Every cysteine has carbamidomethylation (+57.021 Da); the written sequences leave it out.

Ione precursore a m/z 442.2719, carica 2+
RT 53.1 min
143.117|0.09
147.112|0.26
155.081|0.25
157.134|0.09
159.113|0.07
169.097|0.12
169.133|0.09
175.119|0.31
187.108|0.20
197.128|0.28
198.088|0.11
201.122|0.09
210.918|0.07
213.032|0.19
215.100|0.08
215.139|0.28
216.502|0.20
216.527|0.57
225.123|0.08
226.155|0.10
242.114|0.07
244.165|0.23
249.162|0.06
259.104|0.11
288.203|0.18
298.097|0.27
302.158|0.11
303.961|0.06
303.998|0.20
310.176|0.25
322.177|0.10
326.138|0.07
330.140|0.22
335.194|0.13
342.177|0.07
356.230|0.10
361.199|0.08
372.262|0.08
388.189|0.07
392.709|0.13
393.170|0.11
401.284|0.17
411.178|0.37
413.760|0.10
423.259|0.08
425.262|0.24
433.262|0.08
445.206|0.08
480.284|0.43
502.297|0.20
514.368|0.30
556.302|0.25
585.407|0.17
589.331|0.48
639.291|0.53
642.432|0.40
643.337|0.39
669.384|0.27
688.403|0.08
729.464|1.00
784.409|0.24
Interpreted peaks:
175.119	y1 +R
288.203	y2 +L
401.284	y3 +L
514.368	y4 +L
585.407	y5 +A
642.432	y6 +G
729.464	y7 +S
413.760	y8++ +P
155.081	b2 +GP
242.114	b3 +S
356.230	y7-H2O++
433.262	precursor-H2O++
Top candidate: GPSGALLLR (99%)
Theoretical neutral mass: 882.5287 Da
Intensity explained: 26%
Backbone bonds with an ion: 8 of 8
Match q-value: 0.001
From protein: Vasopressin-neurophysin 2-copeptin (AVP, P01180)
Location: 139-147
Specificity: one end was not made by the enzyme

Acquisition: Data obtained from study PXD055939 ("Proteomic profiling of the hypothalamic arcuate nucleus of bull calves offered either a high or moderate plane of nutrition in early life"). The sample under study is from Bos taurus. Tissue homogenised with beads, protein extracted and digested with the PreOmics iST kit; peptides in 3% acetonitrile/0.1% formic acid analysed by label-free nanoLC-MS/MS on an M-Class UPLC coupled to a Q Exactive HF-X; MaxQuant/Andromeda search. Sample details: material: hypothalamic arcuate nucleus. For digestion, trypsin was used. Method used for fragmentation: HCD.